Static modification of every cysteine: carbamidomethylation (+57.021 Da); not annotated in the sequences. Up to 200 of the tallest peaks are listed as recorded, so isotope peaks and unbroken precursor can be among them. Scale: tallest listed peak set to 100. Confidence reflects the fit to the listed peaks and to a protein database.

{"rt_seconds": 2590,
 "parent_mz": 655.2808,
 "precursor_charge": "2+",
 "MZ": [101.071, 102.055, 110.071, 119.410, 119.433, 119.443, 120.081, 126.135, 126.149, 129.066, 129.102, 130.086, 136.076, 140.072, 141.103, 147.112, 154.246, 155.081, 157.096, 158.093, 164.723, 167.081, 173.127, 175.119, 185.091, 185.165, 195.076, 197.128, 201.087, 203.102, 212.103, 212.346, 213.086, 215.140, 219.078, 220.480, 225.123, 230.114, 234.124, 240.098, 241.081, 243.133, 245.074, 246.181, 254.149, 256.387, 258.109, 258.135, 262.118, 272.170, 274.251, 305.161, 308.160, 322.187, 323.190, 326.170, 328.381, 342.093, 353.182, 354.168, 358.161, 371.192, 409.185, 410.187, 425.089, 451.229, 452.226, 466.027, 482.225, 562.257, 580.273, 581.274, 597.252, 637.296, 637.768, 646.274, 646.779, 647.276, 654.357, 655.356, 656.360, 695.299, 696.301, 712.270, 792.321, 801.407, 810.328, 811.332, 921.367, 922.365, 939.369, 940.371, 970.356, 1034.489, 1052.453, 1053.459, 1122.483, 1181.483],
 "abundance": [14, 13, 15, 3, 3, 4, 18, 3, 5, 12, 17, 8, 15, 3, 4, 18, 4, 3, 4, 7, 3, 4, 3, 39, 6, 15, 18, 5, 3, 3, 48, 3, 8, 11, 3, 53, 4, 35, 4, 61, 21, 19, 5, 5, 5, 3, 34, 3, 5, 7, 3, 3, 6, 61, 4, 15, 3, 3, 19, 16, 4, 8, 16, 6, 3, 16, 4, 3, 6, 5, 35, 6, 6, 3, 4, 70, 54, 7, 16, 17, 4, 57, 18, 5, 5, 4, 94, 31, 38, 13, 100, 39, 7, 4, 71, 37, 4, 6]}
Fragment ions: 175.119 = y1 +R, 322.187 = y2 +F, 451.229 = y3 +E, 580.273 = y4 +E, 695.299 = y5 +D, 810.328 = y6 +D, 939.369 = y7 +E, 1052.453 = y8 +I, 258.109 = b2 +QE, 371.192 = b3 +I, 158.093 = y1-NH3, 305.161 = y2-NH3, 562.257 = y4-H2O, 792.321 = y6-H2O, 921.367 = y7-H2O, 240.098 = b2-H2O, 241.081 = b2-NH3, 353.182 = b3-H2O, 354.168 = b3-NH3, 482.225 = b4-H2O, 597.252 = b5-H2O, 970.356 = b8-H2O, 101.071 = a1, 230.114 = a2, 646.274 = parent-H2O++, 215.140 = int(EI-CO), 225.123 = int(EI-H2O), 243.133 = int(EI), 245.074 = int(ED), 358.161 = int(IED), 102.055 = imm. E, 120.081 = imm. F, 323.190 = y2 M+1, 581.274 = y4 M+1, 646.779 = parent-H2O++ M+1, 647.276 = parent-H2O++ M+2, 696.301 = y5 M+1, 811.332 = y6 M+1, 922.365 = y7-H2O M+1, 940.371 = y7 M+1, 1053.459 = y8 M+1
Best match: QEIEDDEEFR [very strong, 99%]
Theoretical neutral mass: 1308.5470 Da | Mass error: +0.0 ppm | Cleavages seen: 8 of 9 | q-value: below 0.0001 | Protein's organism: Drosophila melanogaster | Order taken from the database: Q1-E2

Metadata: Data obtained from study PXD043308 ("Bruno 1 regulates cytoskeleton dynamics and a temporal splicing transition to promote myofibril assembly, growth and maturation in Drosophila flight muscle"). The sample analysed here came from Drosophila melanogaster. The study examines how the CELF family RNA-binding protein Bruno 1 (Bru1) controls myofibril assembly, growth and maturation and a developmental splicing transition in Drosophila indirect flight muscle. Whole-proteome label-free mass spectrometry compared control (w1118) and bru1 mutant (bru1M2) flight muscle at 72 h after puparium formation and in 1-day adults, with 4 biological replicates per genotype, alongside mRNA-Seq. The sample: material: flight muscle. Enzyme: trypsin. MS instrument: Q Exactive HF | fragmentation: HCD.